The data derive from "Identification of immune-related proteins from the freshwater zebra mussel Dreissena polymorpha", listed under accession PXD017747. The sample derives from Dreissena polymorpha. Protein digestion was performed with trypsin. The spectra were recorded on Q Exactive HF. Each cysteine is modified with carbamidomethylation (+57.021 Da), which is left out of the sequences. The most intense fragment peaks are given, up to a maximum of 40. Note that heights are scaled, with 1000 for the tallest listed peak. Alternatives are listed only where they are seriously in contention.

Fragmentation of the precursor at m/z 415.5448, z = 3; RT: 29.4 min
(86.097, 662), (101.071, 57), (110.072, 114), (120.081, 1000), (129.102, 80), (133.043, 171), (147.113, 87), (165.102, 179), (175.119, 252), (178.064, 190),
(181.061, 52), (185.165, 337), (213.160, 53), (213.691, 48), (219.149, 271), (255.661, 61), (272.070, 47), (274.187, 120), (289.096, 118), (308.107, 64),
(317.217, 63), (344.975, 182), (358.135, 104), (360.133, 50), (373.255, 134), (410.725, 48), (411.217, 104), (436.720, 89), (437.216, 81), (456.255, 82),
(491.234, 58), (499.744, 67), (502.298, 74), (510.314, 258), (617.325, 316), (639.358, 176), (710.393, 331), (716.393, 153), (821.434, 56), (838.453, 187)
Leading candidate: VFCQAEHVVR
Match confidence: confident
Modifications: only the fixed ones
Calculated monoisotopic mass: 1243.6132 Da
Precursor error: -0.5 ppm
Explained intensity: 57%
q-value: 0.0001
Source protein: NTR domain-containing protein (DPMN_187031, A0A9D4DN93)
Location: 896-905
Neutral mass: 1243.613 Da
Residues the ladder does not order: V1-F2
Identified fragments: 175.119 y1 | 274.187 y2 | 373.255 y3 | 510.314 y4 | 255.661 y4 2+ | 639.358 y5 | 710.393 y6 | 838.453 y7 | 499.744 y8 2+ | 410.725 y7-H2O 2+ | 411.217 y7-NH3 2+ | 491.234 y8-NH3 2+ | 219.149 a2 | 289.096 internal CQ | 308.107 internal FC | 360.133 internal CQA | 437.216 internal AEHV | 101.071 imm Q | 110.072 imm H | 120.081 imm F | 133.043 imm C(cam)